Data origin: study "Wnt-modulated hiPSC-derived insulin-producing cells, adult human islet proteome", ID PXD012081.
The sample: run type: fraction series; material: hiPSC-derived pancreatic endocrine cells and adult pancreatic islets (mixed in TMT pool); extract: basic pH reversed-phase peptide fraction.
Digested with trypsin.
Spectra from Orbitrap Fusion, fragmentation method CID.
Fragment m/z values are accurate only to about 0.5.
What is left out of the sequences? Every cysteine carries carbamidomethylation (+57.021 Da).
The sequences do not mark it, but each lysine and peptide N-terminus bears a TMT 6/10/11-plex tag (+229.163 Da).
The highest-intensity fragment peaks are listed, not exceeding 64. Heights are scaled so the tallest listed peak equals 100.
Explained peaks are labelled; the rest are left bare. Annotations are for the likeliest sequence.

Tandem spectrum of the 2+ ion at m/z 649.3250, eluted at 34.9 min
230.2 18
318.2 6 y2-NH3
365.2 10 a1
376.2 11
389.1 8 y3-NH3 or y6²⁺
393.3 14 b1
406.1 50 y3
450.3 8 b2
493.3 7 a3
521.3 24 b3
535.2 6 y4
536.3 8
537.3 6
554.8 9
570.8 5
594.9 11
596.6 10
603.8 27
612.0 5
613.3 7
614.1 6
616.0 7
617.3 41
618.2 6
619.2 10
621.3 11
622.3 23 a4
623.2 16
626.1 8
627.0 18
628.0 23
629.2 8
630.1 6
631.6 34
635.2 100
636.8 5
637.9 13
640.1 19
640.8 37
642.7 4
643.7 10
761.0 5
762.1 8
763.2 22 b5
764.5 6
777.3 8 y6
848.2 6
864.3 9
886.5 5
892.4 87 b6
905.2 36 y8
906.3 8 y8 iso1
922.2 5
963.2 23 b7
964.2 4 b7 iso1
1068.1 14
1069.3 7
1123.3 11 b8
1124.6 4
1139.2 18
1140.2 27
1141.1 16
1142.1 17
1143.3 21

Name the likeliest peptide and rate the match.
{"YGAELEACR": 0.99}